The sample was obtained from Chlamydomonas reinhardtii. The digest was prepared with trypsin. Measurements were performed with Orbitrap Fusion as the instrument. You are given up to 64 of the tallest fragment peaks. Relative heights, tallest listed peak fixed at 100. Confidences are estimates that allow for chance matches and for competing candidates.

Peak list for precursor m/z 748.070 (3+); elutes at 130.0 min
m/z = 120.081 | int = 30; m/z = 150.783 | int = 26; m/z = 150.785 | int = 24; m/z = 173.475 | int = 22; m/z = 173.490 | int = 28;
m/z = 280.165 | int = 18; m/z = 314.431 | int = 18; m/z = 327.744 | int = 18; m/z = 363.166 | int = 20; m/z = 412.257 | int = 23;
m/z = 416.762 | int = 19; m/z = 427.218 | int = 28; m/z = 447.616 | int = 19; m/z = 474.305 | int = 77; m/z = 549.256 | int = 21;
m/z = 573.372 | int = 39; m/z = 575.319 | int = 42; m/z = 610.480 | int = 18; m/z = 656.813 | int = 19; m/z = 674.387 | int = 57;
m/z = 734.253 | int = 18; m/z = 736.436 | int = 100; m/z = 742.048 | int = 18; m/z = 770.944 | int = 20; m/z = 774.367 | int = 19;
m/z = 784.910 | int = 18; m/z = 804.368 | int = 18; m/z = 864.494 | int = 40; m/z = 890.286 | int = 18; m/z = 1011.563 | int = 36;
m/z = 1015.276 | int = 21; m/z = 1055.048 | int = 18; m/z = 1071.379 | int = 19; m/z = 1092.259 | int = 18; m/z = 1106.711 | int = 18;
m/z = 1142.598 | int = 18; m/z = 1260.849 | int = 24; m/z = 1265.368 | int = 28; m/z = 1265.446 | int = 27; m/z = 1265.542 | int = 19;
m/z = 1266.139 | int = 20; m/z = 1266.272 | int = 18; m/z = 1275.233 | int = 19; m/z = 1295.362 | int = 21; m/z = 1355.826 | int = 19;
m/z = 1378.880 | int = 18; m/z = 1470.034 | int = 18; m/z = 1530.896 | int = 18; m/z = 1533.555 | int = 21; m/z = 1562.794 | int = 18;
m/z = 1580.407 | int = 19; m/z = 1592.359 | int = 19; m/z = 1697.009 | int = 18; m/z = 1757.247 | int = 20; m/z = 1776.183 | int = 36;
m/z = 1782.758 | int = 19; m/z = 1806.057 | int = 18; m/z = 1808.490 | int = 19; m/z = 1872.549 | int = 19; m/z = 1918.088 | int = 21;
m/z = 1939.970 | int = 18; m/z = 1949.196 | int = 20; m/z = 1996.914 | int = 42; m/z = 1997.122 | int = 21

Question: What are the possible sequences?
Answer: LVQAYVPLSEMFQYVSVLR (0.99)

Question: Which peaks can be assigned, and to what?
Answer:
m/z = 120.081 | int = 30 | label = imm F; m/z = 150.783 | int = 26 | label = unassigned; m/z = 150.785 | int = 24 | label = unassigned; m/z = 173.475 | int = 22 | label = unassigned; m/z = 173.490 | int = 28 | label = unassigned;
m/z = 280.165 | int = 18 | label = unassigned; m/z = 314.431 | int = 18 | label = unassigned; m/z = 327.744 | int = 18 | label = unassigned; m/z = 363.166 | int = 20 | label = int(QAY); m/z = 412.257 | int = 23 | label = b4;
m/z = 416.762 | int = 19 | label = unassigned; m/z = 427.218 | int = 28 | label = int(PLSE); m/z = 447.616 | int = 19 | label = unassigned; m/z = 474.305 | int = 77 | label = y4; m/z = 549.256 | int = 21 | label = unassigned;
m/z = 573.372 | int = 39 | label = y5; m/z = 575.319 | int = 42 | label = b5; m/z = 610.480 | int = 18 | label = unassigned; m/z = 656.813 | int = 19 | label = unassigned; m/z = 674.387 | int = 57 | label = b6;
m/z = 734.253 | int = 18 | label = unassigned; m/z = 736.436 | int = 100 | label = y6; m/z = 742.048 | int = 18 | label = unassigned; m/z = 770.944 | int = 20 | label = unassigned; m/z = 774.367 | int = 19 | label = unassigned;
m/z = 784.910 | int = 18 | label = y13^2; m/z = 804.368 | int = 18 | label = unassigned; m/z = 864.494 | int = 40 | label = y7; m/z = 890.286 | int = 18 | label = unassigned; m/z = 1011.563 | int = 36 | label = y8;
m/z = 1015.276 | int = 21 | label = unassigned; m/z = 1055.048 | int = 18 | label = unassigned; m/z = 1071.379 | int = 19 | label = unassigned; m/z = 1092.259 | int = 18 | label = unassigned; m/z = 1106.711 | int = 18 | label = unassigned;
m/z = 1142.598 | int = 18 | label = y9; m/z = 1260.849 | int = 24 | label = unassigned; m/z = 1265.368 | int = 28 | label = unassigned; m/z = 1265.446 | int = 27 | label = unassigned; m/z = 1265.542 | int = 19 | label = unassigned;
m/z = 1266.139 | int = 20 | label = unassigned; m/z = 1266.272 | int = 18 | label = unassigned; m/z = 1275.233 | int = 19 | label = unassigned; m/z = 1295.362 | int = 21 | label = unassigned; m/z = 1355.826 | int = 19 | label = unassigned;
m/z = 1378.880 | int = 18 | label = unassigned; m/z = 1470.034 | int = 18 | label = unassigned; m/z = 1530.896 | int = 18 | label = unassigned; m/z = 1533.555 | int = 21 | label = unassigned; m/z = 1562.794 | int = 18 | label = unassigned;
m/z = 1580.407 | int = 19 | label = unassigned; m/z = 1592.359 | int = 19 | label = unassigned; m/z = 1697.009 | int = 18 | label = unassigned; m/z = 1757.247 | int = 20 | label = unassigned; m/z = 1776.183 | int = 36 | label = unassigned;
m/z = 1782.758 | int = 19 | label = unassigned; m/z = 1806.057 | int = 18 | label = unassigned; m/z = 1808.490 | int = 19 | label = unassigned; m/z = 1872.549 | int = 19 | label = unassigned; m/z = 1918.088 | int = 21 | label = unassigned;
m/z = 1939.970 | int = 18 | label = unassigned; m/z = 1949.196 | int = 20 | label = unassigned; m/z = 1996.914 | int = 42 | label = unassigned; m/z = 1997.122 | int = 21 | label = unassigned

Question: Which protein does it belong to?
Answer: Elongation factor G, chloroplastic (CHLRE_02g076250v5, A0A2K3E076), residues 721 to 739.

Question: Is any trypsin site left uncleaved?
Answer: No, none.

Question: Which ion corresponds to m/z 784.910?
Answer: What appears at m/z 784.910 is y13^2, namely the last 13 residues (PLSEMFQYVSVLR), charge 2+.

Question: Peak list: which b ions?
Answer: b4, b5 and b6.